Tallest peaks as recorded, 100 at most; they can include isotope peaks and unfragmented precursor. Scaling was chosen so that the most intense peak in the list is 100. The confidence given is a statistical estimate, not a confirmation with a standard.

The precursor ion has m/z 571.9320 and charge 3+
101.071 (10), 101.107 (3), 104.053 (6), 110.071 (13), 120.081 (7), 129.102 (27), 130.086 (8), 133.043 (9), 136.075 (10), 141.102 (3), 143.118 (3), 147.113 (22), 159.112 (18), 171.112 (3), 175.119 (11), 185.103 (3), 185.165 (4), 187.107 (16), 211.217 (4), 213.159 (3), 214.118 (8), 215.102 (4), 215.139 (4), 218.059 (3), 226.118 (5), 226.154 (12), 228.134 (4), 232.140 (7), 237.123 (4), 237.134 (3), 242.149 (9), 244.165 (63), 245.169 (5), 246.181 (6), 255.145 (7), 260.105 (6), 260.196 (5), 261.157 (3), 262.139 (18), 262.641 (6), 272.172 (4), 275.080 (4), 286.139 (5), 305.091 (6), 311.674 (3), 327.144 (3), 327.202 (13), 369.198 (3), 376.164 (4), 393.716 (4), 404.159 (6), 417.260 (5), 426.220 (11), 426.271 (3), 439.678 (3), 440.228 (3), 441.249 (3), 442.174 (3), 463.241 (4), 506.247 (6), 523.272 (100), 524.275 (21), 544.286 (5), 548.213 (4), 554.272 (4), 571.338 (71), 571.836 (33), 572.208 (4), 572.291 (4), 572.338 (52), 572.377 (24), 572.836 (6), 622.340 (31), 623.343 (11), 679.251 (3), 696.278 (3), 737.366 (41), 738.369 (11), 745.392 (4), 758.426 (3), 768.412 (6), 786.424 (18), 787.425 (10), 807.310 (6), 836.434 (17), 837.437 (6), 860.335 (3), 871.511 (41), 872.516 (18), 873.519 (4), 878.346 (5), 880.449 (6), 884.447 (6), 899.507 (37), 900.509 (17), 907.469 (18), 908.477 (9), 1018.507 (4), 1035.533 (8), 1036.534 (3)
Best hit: VSGC(+57.02)GSMQAVDVPGHGR (0.99)
PTMs: carbamidomethylation on C4
Monoisotopic mass: 1712.7723 Da
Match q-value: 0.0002
From protein: Trichohyalin-like (LOC116294146, A0A6P8HY01)
Stretches of unproven order: V1-S2, G3-C4, G5-S6
Marked peaks: 101.071 (immonium Q), 104.053 (immonium M), 110.071 (immonium H), 133.043 (immonium C(cam)), 143.118 (int AV-28), 159.112 (a2), 171.112 (int AV), 175.119 (y1), 185.103 (y3^2), 187.107 (b2), 215.102 (int VD), 218.059 (int GC(+57.02)), 226.118 (b3-18), 232.140 (y2), 260.105 (int MQ), 262.139 (y5^2), 262.641 (y5^2 isotope), 275.080 (int GC(+57.02)G), 286.139 (int AVD), 305.091 (int SGC(+57.02)), 311.674 (y6^2), 369.198 (y3), 376.164 (a4), 404.159 (b4), 426.220 (y4), 506.247 (y5-17), 523.272 (y5), 524.275 (y5 isotope), 548.213 (b6), 622.340 (y6), 623.343 (y6 isotope), 679.251 (b7), 737.366 (y7), 738.369 (y7 isotope), 807.310 (b8), 836.434 (y8), 837.437 (y8 isotope), 860.335 (b9-18), 878.346 (b9), 907.469 (y9), 908.477 (y9 isotope), 1018.507 (y10-17), 1035.533 (y10), 1036.534 (y10 isotope)

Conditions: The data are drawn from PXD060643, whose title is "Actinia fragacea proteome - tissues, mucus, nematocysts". The origin of the sample is Actinia fragacea. The protease here was trypsin. MS used: Q Exactive HF.